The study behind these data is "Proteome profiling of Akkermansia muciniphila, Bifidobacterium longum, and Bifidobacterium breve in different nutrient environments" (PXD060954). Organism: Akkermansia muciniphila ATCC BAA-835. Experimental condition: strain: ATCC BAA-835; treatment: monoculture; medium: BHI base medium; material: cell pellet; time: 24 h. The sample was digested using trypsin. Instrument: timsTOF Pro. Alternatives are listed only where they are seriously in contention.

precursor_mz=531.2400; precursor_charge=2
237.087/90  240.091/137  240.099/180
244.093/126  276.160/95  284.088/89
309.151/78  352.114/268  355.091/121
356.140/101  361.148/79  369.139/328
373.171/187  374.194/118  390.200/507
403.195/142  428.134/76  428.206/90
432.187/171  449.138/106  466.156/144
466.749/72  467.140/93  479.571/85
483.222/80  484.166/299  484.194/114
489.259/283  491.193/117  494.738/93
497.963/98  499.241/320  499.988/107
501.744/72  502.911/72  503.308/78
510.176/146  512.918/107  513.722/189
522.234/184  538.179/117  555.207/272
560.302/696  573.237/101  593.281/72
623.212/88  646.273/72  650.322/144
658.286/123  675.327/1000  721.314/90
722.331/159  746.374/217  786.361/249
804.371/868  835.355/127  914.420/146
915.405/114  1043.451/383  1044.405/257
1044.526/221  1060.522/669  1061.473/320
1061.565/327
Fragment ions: 276.160 is y2+ | 390.200 is y3+ | 489.259 is y4+ | 560.302 is y5+ | 675.327 is y6+ | 804.371 is y7+ | 373.171 is y3-NH3+ | 786.361 is y7-H2O+ | 914.420 is y8-H2O+ | 915.405 is y8-NH3+ | 240.099 is b2-H2O+ | 369.139 is b3-H2O+ | 484.166 is b4-H2O+ | 555.207 is b5-H2O+ | 522.234 is prec-H2O++ | 1061.473 is prec+ | 244.093 is internal-NE
Peptide candidates:
1. EQEDAVNEK, probability 0.99
Mods: none
Cleavages seen: 6 of 8
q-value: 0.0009
Species: Akkermansia muciniphila